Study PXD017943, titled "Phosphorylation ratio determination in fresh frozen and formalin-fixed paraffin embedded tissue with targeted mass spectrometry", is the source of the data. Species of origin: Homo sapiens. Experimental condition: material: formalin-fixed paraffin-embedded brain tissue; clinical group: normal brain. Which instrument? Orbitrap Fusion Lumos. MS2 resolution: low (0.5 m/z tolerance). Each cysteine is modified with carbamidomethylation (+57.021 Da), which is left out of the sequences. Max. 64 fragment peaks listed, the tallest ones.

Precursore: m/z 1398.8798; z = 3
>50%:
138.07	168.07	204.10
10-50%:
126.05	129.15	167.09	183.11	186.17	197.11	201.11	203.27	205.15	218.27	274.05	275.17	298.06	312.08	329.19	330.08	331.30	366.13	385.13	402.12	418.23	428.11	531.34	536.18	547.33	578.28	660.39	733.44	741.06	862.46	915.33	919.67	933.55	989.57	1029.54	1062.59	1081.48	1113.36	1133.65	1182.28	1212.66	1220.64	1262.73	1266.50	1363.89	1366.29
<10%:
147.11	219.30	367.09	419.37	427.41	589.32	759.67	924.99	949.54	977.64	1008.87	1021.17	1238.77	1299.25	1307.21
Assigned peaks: none made
Best candidate: unassigned
Precursor neutral mass: 4193.618 Da